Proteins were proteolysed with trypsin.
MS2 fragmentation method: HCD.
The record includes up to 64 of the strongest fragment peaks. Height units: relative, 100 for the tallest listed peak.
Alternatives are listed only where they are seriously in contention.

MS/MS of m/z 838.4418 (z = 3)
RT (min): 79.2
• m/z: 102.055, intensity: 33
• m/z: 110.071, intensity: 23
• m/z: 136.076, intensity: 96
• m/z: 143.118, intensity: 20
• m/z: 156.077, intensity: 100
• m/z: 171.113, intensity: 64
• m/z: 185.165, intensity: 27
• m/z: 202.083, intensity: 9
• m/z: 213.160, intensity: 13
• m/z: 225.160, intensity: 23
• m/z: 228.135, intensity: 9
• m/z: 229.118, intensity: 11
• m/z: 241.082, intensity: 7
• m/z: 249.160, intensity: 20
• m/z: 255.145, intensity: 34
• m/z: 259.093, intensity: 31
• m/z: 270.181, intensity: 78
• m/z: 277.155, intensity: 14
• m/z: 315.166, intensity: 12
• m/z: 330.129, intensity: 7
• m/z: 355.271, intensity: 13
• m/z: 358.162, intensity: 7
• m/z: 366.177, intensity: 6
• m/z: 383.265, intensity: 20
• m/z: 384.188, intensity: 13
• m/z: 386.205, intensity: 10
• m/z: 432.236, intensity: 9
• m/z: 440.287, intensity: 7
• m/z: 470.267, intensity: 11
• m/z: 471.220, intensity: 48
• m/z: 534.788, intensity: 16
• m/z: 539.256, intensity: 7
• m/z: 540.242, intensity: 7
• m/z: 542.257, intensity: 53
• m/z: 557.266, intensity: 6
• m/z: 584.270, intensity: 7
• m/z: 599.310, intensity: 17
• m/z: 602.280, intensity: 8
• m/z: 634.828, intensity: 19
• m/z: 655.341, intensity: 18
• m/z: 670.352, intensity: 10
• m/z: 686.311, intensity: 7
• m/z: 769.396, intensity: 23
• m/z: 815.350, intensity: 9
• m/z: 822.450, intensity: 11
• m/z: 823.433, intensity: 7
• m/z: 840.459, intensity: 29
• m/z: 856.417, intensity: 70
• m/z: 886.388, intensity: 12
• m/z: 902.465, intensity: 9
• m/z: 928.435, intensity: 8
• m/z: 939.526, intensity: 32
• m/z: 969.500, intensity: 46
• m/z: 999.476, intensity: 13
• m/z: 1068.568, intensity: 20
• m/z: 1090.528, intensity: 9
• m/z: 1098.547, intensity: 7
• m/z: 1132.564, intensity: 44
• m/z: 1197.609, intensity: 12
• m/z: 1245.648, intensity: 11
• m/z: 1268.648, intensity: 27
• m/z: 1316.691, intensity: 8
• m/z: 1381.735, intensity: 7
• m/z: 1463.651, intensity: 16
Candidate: VAVIGGGNTAVEEALYLSNIASEVH (fairly high, 90%)
Modified residues: none; Theoretical neutral mass: 2512.2809 Da; Precursor mass error: +9.0 ppm; Cleavages seen: 18 of 24; Observed mass: 2512.304 Da; Specificity: one end was not made by the enzyme
Peak annotations: 102.055 (imm. E), 110.071 (imm. H), 136.076 (imm. Y), 143.118 (a2), 156.077 (y1), 171.113 (b2), 185.165 (internal-VI-28), 202.083 (internal-SN), 213.160 (internal-VI), 228.135 (internal-NI), 229.118 (internal-VE), 241.082 (internal-EE-18), 249.160 (internal-LY-28), 255.145 (y2), 259.093 (internal-EE), 270.181 (b3), 277.155 (internal-LY), 315.166 (internal-LSN), 330.129 (internal-EEA), 355.271 (a4), 358.162 (internal-VEE), 366.177 (y3-18), 383.265 (b4), 384.188 (y3), 386.205 (internal-NTAV), 440.287 (b5), 471.220 (y4), 542.257 (y5), 655.341 (y6), 822.450 (b10-18), 823.433 (b10-17), 840.459 (b10), 856.417 (y8), 939.526 (b11), 969.500 (y9), 1068.568 (b12), 1132.564 (y10), 1197.609 (b13), 1245.648 (y11), 1268.648 (b14), 1316.691 (y12), 1381.735 (b15)